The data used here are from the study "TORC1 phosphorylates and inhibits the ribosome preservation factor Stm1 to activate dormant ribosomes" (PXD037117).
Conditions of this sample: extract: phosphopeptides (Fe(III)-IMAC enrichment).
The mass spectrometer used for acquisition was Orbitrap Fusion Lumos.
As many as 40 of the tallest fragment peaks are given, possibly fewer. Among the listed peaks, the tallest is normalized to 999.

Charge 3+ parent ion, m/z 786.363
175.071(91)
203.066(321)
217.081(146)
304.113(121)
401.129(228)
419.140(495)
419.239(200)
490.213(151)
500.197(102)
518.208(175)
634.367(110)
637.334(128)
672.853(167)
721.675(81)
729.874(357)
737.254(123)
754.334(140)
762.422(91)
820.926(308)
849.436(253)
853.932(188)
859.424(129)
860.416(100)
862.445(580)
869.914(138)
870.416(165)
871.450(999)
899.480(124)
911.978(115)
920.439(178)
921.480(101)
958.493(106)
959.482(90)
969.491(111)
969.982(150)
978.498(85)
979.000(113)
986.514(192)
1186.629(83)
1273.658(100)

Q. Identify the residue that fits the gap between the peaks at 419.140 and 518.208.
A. The residue matching the gap of 99.068 is valine (V), residue mass 99.068.

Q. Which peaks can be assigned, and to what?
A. 419.239 y3 +PFR, 634.367 y5 +SK, 762.422 y6 +Q, 899.480 y7 +H, 986.514 y8 +S, 1186.629 y10 +TV, 1273.658 y11 +S, 637.334 y11++, 672.853 y12++ +A, 729.874 y13++ +N, 869.914 y15++ +S(+79.97)L, 920.439 y16++ +T, 969.982 y17++ +V, 203.066 b2 +SD, 304.113 b3 +T, 419.140 b4 +D, 518.208 b5 +V, 969.491 y8-NH3, 820.926 y15-H3PO4++, 871.450 y16-H3PO4++, 978.498 y18-H3PO4++, 401.129 b4-H2O, 500.197 b5-H2O, 175.071 a2, 490.213 a5, 217.081 internal-DT, 870.416 y15++ 13C, 979.000 y18-H3PO4++ 13C

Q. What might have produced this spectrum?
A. SDTDVTS(+79.97)LNASTVSHQSKPFR (confidence 0.98)

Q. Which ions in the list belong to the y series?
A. y3, y5, y6, y7, y8, y10, y11, y12, y13, y15, y16 and y17.

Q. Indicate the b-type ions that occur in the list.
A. b2, b3, b4 and b5.

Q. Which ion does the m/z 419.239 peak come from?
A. The annotation at m/z 419.239 is y3, which stands for the last 3 residues (PFR), charge 1+.

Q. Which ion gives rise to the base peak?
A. mz=871.450; ion=y16-H3PO4++; description=the last 16 residues (TSLNASTVSHQSKPFR), charge 2+ after loss of phosphoric acid